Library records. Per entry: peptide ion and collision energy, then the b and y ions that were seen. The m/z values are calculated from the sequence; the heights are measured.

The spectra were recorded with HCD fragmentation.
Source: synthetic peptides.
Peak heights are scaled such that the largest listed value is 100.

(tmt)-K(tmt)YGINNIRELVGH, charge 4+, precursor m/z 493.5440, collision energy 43
156.0768 100 y1
213.0982 29 y2
294.2177 7 b1(2+)
312.1666 3 y3
375.7494 3 b2(2+)
404.2601 16 b3(2+)
460.8021 10 b4(2+)
473.2942 16 b8(3+)
516.3083 16 b9(3+)
517.8236 22 b5(2+)
554.0031 9 b10(3+)
574.8450 35 b6(2+)
587.0259 3 b11(3+)
606.0330 4 b12(3+)
631.3871 12 b7(2+)
709.4376 1 b8(2+)
773.9589 2 b9(2+)
830.5010 4 b10(2+)
1051.5643 2 y9
1221.6698 1 y11

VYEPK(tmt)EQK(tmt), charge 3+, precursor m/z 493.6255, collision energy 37
263.1390 15 b2
376.2757 22 y1
495.8210 12 y4(2+)
504.3343 8 y2
544.3474 100 y5(2+)
608.8687 22 y6(2+)
633.3769 7 y3
690.4004 8 y7(2+)

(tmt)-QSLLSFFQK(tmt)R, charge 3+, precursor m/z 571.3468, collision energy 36
120.0811 100 Imm-F
175.1190 73 y1
266.6920 7 y2(2+)
330.7213 6 y3(2+)
358.2288 44 b1
404.2556 10 y4(2+)
445.2608 41 b2
477.7898 10 y5(2+)
521.3058 13 y6(2+)
532.3768 4 y2
558.3448 75 b3
577.8478 15 y7(2+)
634.3898 19 y8(2+)
660.4354 6 y3
671.4290 51 b4
677.9059 84 y9(2+)
758.4610 70 b5
769.4608 70 b9(2+)
807.5038 12 y4
905.5294 31 b6
954.5723 10 y5
1041.6042 27 y6
1052.5978 11 b7
1154.6884 14 y7
1180.6564 10 b8
1267.7725 4 y8
1354.8044 13 y9

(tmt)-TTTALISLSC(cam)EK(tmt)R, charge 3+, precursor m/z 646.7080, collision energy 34
175.1190 71 y1
266.6920 94 y2(2+)
331.2179 38 b1
432.2656 10 b2
454.7447 15 y5(2+)
533.3132 15 b3
554.8027 21 y7(2+)
604.3503 73 b4
611.3448 21 y8(2+)
703.4053 17 y10(2+)
717.4344 100 b5
753.9292 31 y11(2+)
804.4531 69 y12(2+)
830.5185 29 b6
882.5025 50 b12(2+)
908.4821 17 y5
917.5505 21 b7
1021.5662 10 y6
1108.5983 29 y7

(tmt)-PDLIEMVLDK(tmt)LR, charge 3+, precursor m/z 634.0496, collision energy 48
175.1190 50 y1
288.2030 9 y2
323.2341 30 y3(2+)
380.7476 3 y4(2+)
437.2896 3 y5(2+)
442.2499 100 b2
486.8238 3 y6(2+)
552.3441 4 y7(2+)
555.3340 62 b3
645.4609 25 y3
668.4180 32 b4
729.9494 4 y10(2+)
760.4879 7 y4
797.4606 49 b5
873.5719 12 y5
928.5011 16 b6
972.6403 8 y6
1027.5696 4 b7
1103.6808 9 y7
1232.7234 10 y8
1345.8075 5 y9

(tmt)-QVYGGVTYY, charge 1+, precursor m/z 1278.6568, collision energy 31
345.1445 2 y2
358.2288 98 b1
446.1922 1 y3
457.2972 97 b2
620.3605 66 b3
677.3820 42 b4
734.4034 100 b5
822.3668 1 y7
833.4719 87 b6
921.4352 1 y8
934.5195 64 b7
1097.5829 23 b8

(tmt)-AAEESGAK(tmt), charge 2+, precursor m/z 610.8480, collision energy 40
301.2073 100 b1
372.2444 45 b2
376.2757 76 y1
447.3128 18 y2
501.2870 79 b3
504.3343 32 y3
591.3663 84 y4
630.3297 59 b4
717.3616 19 b5
720.4089 53 y5
774.3831 30 b6
845.4202 38 b7
849.4515 42 y6
920.4886 52 y7

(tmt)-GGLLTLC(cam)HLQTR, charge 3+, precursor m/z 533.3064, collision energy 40
175.1190 23 y1
276.1666 12 y2
287.1917 3 b1
327.6877 24 y5(2+)
344.2131 21 b2
404.2252 37 y3
407.7031 12 y6(2+)
457.2972 100 b3
464.2451 3 y7(2+)
514.7689 3 y8(2+)
517.3093 67 y4
541.3049 3 b8(2+)
570.3813 80 b4
654.3682 58 y5
656.3637 3 y11(2+)
671.4290 74 b5
784.5130 17 b6
814.3988 58 y6
927.4829 17 y7
944.5436 12 b7
1028.5305 9 y8

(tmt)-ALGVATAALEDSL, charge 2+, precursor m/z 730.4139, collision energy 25
132.1019 3 y1
219.1339 22 y2
301.2073 2 b1
334.1609 10 y3
414.2914 3 b2
463.2035 29 y4
570.3813 17 b4
576.2875 14 y5
641.4184 22 b5
647.3246 7 y6
718.3618 3 y7
742.4661 22 b6
813.5032 39 b7
819.4094 2 y8
884.5403 100 b8
997.6243 44 b9
1126.6670 24 b10
1241.6938 10 b11

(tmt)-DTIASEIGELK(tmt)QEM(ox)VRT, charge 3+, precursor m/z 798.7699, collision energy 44
120.0655 3 y1
276.1666 9 y2
345.1971 100 b1
375.2350 16 y3
446.2448 93 b2
559.3289 60 b3
630.3660 49 b4
717.3980 34 b5
718.3925 8 y10(2+)
808.4690 10 b11(2+)
846.4406 45 b6
872.4983 6 b12(2+)
937.0196 3 b13(2+)
959.5247 9 b7
1016.5461 10 b8
1145.5887 11 b9
1258.6729 4 b10

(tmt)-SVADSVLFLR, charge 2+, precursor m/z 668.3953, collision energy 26
175.1190 38 y1
288.2030 3 y2
317.2022 17 b1
416.2707 15 b2
435.2714 2 y3
487.3078 8 b3
548.3555 4 y4
602.3347 100 b4
689.3668 7 b5
734.4559 99 y6
788.4351 24 b6
849.4828 7 y7
901.5192 37 b7
920.5200 19 y8
1019.5884 19 y9
1048.5876 26 b8
1161.6716 24 b9

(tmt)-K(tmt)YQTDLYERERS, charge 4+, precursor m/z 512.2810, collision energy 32
106.0499 1 y1
262.1510 4 y2
274.1510 10 y4(2+)
294.2177 5 b1(2+)
375.7494 4 b2(2+)
391.1936 3 y3
420.2039 2 y6(2+)
439.7787 9 b3(2+)
476.7460 83 y7(2+)
534.2595 1 y8(2+)
547.8160 100 b5(2+)
552.6434 2 b9(3+)
584.7833 2 y9(2+)
595.6577 4 b10(3+)
604.3580 15 b6(2+)
648.8126 1 y10(2+)
685.8896 2 b7(2+)
730.3442 2 y11(2+)
750.4109 3 b8(2+)

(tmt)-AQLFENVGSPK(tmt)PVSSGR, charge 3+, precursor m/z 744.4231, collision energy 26
175.1190 29 y1
232.1404 5 y2
301.2073 45 b1
319.1725 8 y3
406.2045 16 y4
429.2659 39 b2
528.8218 100 y8(2+)
542.3500 55 b3
572.3378 42 y9(2+)
600.8485 53 y10(2+)
602.3256 66 y6
650.3828 26 y11(2+)
689.4184 37 b4
707.4042 68 y12(2+)
771.9255 26 y13(2+)
815.4719 89 b11(2+)
818.4610 63 b5
845.4597 42 y14(2+)
902.0018 34 y15(2+)
913.5325 16 b13(2+)
932.5039 61 b6
957.0485 8 b14(2+)
966.0310 53 y16(2+)
1029.0752 29 b16(2+)
1031.5723 26 b7
1056.6364 47 y8
1088.5938 24 b8
1143.6683 8 y9
1175.6259 24 b9
1200.6898 39 y10

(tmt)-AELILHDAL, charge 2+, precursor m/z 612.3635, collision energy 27
318.1660 1 y3
430.2499 2 b2
453.7841 29 b6(2+)
455.2249 16 y4
511.2976 100 b7(2+)
543.3340 6 b3
546.8162 73 b8(2+)
568.3090 5 y5
656.4180 19 b4
769.5021 27 b5
906.5610 1 b6